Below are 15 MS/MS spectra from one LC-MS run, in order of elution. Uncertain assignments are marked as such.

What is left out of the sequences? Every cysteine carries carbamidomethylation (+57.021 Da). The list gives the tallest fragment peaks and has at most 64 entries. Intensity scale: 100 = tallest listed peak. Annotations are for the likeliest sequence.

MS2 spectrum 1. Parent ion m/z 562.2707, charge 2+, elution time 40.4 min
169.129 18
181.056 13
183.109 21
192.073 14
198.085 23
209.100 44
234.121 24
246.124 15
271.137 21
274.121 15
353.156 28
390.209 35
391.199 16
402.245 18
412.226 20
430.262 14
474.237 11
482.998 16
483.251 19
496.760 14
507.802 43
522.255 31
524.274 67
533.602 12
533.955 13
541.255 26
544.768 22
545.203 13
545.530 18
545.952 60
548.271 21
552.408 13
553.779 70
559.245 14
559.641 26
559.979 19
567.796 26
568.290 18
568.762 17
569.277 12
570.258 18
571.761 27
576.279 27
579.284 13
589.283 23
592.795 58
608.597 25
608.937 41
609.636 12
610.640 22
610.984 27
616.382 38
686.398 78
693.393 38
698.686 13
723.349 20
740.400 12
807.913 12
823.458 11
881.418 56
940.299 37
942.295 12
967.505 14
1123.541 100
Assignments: 391.199 (y3 +SER) | 576.279 (y5 +AN) | 723.349 (y6 +F) | 881.418 (y8 +GT) | 548.271 (b5) | 559.245 (y5-17)
Proposed peptide: EIGTFANSER
Reliability: 90%
PTMs: none
Elemental formula: C47H74N14O18
Matched intensity: 9%
Source protein: Dephospho-CoA kinase (CPM_1379, A0A1N5VJK8)
Protein positions: 53-62

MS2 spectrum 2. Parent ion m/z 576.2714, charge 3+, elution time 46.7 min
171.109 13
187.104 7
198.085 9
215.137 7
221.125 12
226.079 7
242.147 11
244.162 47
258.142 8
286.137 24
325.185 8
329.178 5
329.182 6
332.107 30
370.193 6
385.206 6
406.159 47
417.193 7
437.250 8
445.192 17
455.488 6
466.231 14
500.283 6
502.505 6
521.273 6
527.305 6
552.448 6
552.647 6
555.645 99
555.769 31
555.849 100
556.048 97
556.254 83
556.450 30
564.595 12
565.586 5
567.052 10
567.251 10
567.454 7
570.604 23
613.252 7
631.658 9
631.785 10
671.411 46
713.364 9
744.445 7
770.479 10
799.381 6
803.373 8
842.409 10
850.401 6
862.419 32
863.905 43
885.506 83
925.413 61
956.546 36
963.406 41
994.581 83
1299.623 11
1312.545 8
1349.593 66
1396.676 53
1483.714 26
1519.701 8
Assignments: 437.250 (y3 +YVR) | 713.364 (y5 +FE) | 842.409 (y6 +E) | 521.273 (y8^2+ +AK) | 1299.623 (y10 +EE) | 1396.676 (y11 +P) | 466.231 (y11^3+) | 1483.714 (y12 +S) | 799.381 (y13^2+ +N) | 226.079 (b2-18) | 863.905 (p^2+)
Proposed peptide: ENSPEEAKEFEYVR
Reliability: 90%
PTMs: none
Elemental formula: C75H111N19O28
Matched intensity: 13%
Source protein: DNA-directed RNA polymerase subunit Rpo4 (rpo4, A0A1R4A5I5)
Protein positions: 20-33

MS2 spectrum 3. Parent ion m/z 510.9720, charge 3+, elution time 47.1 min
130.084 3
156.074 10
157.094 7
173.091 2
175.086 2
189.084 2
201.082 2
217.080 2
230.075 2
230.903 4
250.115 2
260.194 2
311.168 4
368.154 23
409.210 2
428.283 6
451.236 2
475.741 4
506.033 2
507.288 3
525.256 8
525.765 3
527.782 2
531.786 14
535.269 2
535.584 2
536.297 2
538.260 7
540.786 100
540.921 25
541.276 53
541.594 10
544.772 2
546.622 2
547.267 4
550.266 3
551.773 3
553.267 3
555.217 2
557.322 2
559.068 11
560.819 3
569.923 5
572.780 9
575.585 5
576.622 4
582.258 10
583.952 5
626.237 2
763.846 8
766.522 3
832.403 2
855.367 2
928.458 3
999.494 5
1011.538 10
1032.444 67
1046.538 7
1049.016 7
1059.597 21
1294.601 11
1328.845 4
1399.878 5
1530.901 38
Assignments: 260.194 (y2 +LK) | 428.283 (y4 +PA) | 766.522 (y7 +PLK) | 1328.845 (y12) | 1399.878 (y13 +A) | 130.084 (y1-17)
Proposed peptide: MATGLYKPLKPALK
Reliability: 90%
PTMs: none
Elemental formula: C72H123N17O17S
Matched intensity: 4%
Source protein: FeS assembly protein SufD (CPM_0642, A0A1N5TRT7)
Protein positions: 55-68

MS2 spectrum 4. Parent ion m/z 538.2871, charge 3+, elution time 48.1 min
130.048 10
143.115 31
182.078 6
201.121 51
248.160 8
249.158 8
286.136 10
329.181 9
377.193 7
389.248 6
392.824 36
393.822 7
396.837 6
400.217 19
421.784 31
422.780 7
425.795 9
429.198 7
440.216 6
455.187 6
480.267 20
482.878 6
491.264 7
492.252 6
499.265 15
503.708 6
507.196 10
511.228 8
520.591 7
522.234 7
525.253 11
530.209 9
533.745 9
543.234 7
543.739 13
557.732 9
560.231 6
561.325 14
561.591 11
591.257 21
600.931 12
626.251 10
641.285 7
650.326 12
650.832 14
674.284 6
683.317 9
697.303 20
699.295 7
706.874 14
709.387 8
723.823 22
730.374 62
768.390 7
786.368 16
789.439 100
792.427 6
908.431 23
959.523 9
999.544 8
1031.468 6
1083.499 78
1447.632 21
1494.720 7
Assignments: 389.248 (y3 +LTR) | 730.374 (y6 +PED) | 959.523 (y8 +TK) | 480.267 (y8^2+) | 650.326 (y11^2+ +NPE) | 706.874 (y12^2+ +I) | 201.121 (b2 +LS) | 650.832 (y11^2+ isotope)
Proposed peptide: LSINPETKPEDLTR
Reliability: 90%
PTMs: none
Elemental formula: C69H117N19O25
Matched intensity: 19%

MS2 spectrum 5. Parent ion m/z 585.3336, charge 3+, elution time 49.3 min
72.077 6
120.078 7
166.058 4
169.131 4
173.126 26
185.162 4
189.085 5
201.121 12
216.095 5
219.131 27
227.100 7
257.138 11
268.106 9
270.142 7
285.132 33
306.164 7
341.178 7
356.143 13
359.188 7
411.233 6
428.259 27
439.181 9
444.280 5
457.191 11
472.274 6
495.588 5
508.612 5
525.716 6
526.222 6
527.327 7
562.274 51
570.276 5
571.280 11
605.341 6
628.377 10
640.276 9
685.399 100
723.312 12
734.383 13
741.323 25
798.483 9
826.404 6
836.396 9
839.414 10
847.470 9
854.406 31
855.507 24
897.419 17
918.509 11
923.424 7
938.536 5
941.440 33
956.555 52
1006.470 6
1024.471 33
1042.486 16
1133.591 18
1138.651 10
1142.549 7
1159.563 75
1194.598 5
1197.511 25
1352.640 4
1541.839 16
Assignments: 1541.839 (y14) | 185.162 (a2)
Proposed peptide: VIEMLTGHKPVLTTSK
Reliability: 60%

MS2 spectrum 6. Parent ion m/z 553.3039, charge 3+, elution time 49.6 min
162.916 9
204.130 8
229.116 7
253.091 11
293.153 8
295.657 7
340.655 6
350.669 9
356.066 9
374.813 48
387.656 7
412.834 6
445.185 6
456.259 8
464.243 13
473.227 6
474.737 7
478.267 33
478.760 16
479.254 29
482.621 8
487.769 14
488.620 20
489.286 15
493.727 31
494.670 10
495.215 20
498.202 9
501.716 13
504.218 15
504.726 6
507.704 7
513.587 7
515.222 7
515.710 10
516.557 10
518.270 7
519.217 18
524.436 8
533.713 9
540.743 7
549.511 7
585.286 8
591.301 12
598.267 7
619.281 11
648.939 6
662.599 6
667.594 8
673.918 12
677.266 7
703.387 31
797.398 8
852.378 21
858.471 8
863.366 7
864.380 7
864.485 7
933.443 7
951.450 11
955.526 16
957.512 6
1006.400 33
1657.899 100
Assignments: 204.130 (y2 +GK) | 858.471 (y9) | 955.526 (y10 +P) | 478.267 (y10^2+) | 703.387 (b7) | 1657.899 (p)
Proposed peptide: GIIHGPQPGAVENAIGK
Reliability: 60%

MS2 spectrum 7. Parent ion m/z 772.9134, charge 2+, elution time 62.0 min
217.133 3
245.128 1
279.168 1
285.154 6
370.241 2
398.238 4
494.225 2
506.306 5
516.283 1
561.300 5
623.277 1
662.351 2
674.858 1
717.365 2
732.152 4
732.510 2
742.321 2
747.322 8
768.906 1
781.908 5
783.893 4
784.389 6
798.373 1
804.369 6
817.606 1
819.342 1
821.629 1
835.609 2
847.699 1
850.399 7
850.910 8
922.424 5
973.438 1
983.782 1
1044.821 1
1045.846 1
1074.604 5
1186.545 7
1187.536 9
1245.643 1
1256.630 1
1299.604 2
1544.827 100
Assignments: 1074.604 (y10) | 245.128 (b2 +LM) | 217.133 (a2) | 1544.827 (p)
Proposed peptide: LMPEGSELEIVSIK
Reliability: 60%

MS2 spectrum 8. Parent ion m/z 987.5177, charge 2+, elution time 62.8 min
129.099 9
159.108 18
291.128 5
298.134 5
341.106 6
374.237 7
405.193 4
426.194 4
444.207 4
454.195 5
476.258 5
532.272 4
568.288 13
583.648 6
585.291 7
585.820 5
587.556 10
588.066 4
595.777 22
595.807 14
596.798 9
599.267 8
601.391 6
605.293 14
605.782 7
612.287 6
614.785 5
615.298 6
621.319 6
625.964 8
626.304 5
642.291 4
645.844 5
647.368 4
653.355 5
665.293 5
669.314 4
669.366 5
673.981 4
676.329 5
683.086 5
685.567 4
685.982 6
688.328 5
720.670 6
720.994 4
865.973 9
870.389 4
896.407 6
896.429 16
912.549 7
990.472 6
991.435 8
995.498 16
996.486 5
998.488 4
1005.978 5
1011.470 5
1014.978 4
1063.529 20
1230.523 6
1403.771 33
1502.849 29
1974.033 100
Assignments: 1063.529 (y8) | 532.272 (y8^2+) | 645.844 (y10^2+ +VK) | 1403.771 (y11 +I) | 1502.849 (y12 +V) | 865.973 (y14^2+ +DL) | 341.106 (b3-18) | 454.195 (b4-18) | 653.355 (b11-17^2+) | 1974.033 (p)
Proposed peptide: ENDLVIVKPWQFQTEK
Reliability: 90%
PTMs: none
Elemental formula: C91H140N22O27
Matched intensity: 37%
Source protein: Translation initiation factor 1A (eif1a, A0A1N5VVE0)
Protein positions: 65-80

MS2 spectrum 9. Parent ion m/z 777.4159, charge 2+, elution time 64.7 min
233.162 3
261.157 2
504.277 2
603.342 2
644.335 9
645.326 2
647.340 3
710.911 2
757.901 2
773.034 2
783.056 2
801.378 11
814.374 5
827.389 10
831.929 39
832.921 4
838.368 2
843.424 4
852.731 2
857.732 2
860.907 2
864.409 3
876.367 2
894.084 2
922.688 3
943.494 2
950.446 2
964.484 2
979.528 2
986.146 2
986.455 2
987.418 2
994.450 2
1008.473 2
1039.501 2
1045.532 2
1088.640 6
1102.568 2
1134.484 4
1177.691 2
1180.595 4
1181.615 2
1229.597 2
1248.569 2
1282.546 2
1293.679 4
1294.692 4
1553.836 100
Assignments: 504.277 (y4) | 603.342 (y5 +V) | 979.528 (y8 +NYV) | 1180.595 (y10 +NS) | 1293.679 (y11 +L) | 647.340 (y11^2+) | 261.157 (b2 +FI) | 233.162 (a2) | 1553.836 (p) | 1294.692 (y11 isotope)
Proposed peptide: FILNSNYVVTLDR
Reliability: 90%
PTMs: none
Elemental formula: C71H112N18O21
Matched intensity: 46%
Source protein: Type III restriction-modification system subunit M (CSP5_1792, A0A1N5WEL5)
Protein positions: 283-295

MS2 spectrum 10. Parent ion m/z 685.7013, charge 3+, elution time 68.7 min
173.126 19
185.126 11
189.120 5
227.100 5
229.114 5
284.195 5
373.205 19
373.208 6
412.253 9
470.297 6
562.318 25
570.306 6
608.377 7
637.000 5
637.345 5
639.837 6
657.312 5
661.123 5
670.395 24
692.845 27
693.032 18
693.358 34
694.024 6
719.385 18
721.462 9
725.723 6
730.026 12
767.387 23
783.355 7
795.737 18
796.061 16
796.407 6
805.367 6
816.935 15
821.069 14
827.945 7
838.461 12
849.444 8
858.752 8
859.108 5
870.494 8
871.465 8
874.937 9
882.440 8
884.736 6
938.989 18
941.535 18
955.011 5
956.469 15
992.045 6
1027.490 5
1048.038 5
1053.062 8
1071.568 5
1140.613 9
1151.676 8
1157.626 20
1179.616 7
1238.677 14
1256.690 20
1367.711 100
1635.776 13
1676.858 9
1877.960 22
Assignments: 373.208 (y3 +PEK) | 827.945 (y15^2+) | 871.465 (b8) | 1071.568 (b10 +LS) | 173.126 (a2)
Proposed peptide: TVISPEPFLSINEVGVPEK
Reliability: 60%

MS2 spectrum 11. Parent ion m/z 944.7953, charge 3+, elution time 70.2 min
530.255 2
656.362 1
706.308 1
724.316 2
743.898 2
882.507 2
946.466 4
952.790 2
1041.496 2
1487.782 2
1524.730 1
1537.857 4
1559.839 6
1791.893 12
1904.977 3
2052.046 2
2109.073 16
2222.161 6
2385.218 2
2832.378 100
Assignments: 530.255 (y6) | 1791.893 (y18) | 1904.977 (y19 +I) | 2052.046 (y20 +F) | 2109.073 (y21 +G) | 2222.161 (y22 +L) | 2385.218 (y23 +Y) | 724.316 (b7) | 1041.496 (b10 +GFI) | 706.308 (b7-18) | 2832.378 (p)
Proposed peptide: SGDSTYLGFIPDGSLVHNIETVPGDGGK
Reliability: 90%
PTMs: none
Elemental formula: C124H190N32O44
Matched intensity: 86%
Source protein: 50S ribosomal protein L2 (CPM_1567, A0A1N5W034)
Protein positions: 86-113

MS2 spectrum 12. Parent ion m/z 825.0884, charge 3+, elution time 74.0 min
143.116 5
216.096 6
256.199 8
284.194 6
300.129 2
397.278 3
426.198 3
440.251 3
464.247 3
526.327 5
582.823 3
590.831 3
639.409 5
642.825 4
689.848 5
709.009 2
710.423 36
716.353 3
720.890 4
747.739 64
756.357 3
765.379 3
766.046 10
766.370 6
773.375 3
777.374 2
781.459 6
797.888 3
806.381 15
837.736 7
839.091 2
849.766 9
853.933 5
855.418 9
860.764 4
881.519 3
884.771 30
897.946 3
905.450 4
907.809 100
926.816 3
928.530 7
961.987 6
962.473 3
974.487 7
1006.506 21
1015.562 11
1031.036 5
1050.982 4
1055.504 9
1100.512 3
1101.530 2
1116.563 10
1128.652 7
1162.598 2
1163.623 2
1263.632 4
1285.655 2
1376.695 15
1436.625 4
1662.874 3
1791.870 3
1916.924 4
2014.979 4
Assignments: 777.374 (y6) | 1791.870 (y16) | 974.487 (y18^2+ +GV) | 1031.036 (y19^2+ +L) | 300.129 (b4) | 773.375 (y14-18^2+)
Proposed peptide: NGGAILGVIDGFSPLGVETEEDKR
Reliability: 60%

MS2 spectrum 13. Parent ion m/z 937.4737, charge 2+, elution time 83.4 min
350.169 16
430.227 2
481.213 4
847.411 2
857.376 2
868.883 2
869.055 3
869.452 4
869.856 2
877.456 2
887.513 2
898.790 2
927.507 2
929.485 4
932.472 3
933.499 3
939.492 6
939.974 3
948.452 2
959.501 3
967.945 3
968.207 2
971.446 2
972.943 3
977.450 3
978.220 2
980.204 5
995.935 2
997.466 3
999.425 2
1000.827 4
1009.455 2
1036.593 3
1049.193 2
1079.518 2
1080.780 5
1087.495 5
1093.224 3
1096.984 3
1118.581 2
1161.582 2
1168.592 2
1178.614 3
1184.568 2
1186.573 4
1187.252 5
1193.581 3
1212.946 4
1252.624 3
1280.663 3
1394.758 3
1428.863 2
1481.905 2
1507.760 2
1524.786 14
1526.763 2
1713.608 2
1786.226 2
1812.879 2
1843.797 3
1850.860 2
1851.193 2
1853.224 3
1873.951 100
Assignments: 350.169 (y3 +PFS) | 481.213 (y4 +M) | 1193.581 (y10) | 1036.593 (b9) | 1280.663 (b11 +DE) | 1524.786 (b13 +IM) | 1873.951 (p)
Proposed peptide: MVLSHIELIDEIMPFS
Reliability: 90%
PTMs: none
Elemental formula: C85H136N18O25S2
Matched intensity: 47%
Source protein: DNA-directed RNA polymerase subunit Rpo10 (rpo10, A0A1N5VST0)
Protein positions: 57-72

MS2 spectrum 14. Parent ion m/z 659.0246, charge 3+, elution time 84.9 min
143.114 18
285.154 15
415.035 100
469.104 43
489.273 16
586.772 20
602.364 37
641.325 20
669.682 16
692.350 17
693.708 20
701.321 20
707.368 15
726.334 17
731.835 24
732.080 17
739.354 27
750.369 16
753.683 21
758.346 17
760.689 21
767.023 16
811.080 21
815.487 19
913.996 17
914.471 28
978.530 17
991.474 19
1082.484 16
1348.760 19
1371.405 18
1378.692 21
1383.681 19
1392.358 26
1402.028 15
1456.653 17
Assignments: 489.273 (y4) | 602.364 (y5 +I) | 815.487 (y7 +NV) | 978.530 (y8 +Y) | 285.154 (b3 +GIN)
Proposed peptide: GINALDAAVATYNVINSLR
Reliability: 90%
PTMs: none
Elemental formula: C86H143N25O28
Matched intensity: 13%

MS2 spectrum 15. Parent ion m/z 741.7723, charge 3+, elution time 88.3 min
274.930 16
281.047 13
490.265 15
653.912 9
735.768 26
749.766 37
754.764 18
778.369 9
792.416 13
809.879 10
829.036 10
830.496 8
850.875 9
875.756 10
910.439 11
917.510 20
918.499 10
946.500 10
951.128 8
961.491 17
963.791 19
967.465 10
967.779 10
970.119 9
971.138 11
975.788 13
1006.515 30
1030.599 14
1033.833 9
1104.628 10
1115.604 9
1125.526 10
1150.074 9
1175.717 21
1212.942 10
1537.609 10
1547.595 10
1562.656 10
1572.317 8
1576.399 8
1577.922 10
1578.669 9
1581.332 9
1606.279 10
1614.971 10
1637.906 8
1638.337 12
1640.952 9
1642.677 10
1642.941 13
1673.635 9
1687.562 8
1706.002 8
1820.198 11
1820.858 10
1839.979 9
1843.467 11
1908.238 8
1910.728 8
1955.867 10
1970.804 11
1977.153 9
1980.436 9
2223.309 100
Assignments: 490.265 (y4) | 917.510 (y8) | 1030.599 (y9 +L) | 653.912 (b13^2+) | 1640.952 (y16-17) | 1175.717 (b12-18) | 735.768 (p-18^3+) | 2223.309 (p)
Proposed peptide: KINIPISAAATLLSNILNQTK
Reliability: 60%

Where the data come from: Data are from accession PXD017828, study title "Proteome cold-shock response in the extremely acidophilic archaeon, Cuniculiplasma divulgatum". Taxonomy: Cuniculiplasma divulgatum. Proteins were cut into peptides with trypsin.